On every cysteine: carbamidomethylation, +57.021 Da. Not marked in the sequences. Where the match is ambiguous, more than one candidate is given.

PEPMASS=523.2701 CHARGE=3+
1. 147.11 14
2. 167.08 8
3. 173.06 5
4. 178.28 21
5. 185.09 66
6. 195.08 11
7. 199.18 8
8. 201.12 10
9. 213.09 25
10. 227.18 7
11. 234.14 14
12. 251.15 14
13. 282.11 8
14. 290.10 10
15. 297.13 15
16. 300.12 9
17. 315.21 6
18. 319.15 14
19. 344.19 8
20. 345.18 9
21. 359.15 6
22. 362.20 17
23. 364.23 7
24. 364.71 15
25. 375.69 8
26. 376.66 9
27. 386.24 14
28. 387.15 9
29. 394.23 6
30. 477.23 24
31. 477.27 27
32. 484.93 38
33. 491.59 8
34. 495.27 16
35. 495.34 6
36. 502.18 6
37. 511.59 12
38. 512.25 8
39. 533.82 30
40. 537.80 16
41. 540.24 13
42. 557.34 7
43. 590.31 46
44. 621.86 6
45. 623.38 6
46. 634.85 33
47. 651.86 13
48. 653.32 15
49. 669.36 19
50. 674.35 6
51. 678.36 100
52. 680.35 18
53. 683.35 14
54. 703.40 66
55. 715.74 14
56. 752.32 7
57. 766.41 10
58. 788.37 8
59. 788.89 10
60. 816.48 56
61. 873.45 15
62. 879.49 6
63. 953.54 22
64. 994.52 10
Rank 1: DPSSDLHLLLDQSK
Match confidence: very strong, 99%
Modified residues: none
Chemical formula: C67H110N18O25
Theoretical neutral mass: 1566.7890 Da
Error: -0.3 ppm
Backbone bonds with an ion: 13 of 13
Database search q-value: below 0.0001
Neutral mass: 1566.788 Da
Fragment ions: 147.11 is y(1) | 185.09 is a(2) | 195.08 is b(2)-H2O | 199.18 is int LL-CO | 213.09 is b(2) | 227.18 is int LL | 234.14 is y(2) | 251.15 is int LH | 282.11 is b(3)-H2O | 290.10 is int SSD | 300.12 is b(3) | 344.19 is y(3)-H2O | 345.18 is y(3)-NH3 | 362.20 is y(3) | 364.23 is int LHL | 376.66 is b(7)++ | 387.15 is b(4) | 477.23 is y(4) | 477.27 is y(8)++ | 484.93 is y(13)+++ | 502.18 is b(5) | 533.82 is y(9)++ | 590.31 is y(5) | 634.85 is y(11)++ | 669.36 is y(12)-H2O++ | 678.36 is y(12)++ | 703.40 is y(6) | 752.32 is b(7) | 816.48 is y(7) | 953.54 is y(8)

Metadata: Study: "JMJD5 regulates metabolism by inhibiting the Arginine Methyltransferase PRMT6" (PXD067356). Species in the dataset: Homo sapiens and Mus musculus. Enzyme used for proteolysis: trypsin. Spectra were recorded on Orbitrap Fusion Lumos using HCD fragmentation.